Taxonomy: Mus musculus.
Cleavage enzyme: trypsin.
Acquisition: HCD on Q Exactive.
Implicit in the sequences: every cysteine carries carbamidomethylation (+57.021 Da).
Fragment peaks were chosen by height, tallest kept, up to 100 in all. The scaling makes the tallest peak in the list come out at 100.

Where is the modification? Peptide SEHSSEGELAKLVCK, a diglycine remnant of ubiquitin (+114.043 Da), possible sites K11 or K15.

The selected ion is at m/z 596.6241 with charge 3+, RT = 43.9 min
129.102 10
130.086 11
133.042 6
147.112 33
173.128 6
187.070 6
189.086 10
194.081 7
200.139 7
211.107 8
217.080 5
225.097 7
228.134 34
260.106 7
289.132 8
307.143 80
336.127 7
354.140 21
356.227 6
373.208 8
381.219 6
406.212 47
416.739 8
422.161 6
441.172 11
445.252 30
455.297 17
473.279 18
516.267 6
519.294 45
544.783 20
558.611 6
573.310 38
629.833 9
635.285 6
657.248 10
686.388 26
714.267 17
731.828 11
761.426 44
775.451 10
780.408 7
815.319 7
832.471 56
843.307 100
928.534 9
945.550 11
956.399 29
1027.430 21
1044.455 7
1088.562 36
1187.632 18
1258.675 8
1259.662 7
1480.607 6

The modification must be on K11, not on K15, to fit y2 at 307.143, y3 at 406.212 and y4 at 519.294. With the modification at K11, the peptide reads SEHSSEGELAK[GG]LVCK.

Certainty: secure, 99%
Assigned peaks: 129.102 (y1-H2O), 130.086 (y1-NH3), 133.042 (immonium C(cam)), 147.112 (y1), 187.070 (internal-EG), 189.086 (a2), 217.080 (b2), 225.097 (internal-HS), 260.106 (internal-VC), 289.132 (y2-H2O), 307.143 (y2), 336.127 (b3-H2O), 354.140 (b3), 356.227 (internal-K[GG]L), 381.219 (y5++), 406.212 (y3), 416.739 (y6++), 422.161 (b8++), 441.172 (b4), 455.297 (internal-K[GG]LV), 473.279 (y7++), 519.294 (y4), 635.285 (b11++), 657.248 (b6), 714.267 (b7), 761.426 (y5), 815.319 (a8), 832.471 (y6), 843.307 (b8), 928.534 (y7-NH3), 945.550 (y7), 956.399 (b9), 1027.430 (b10)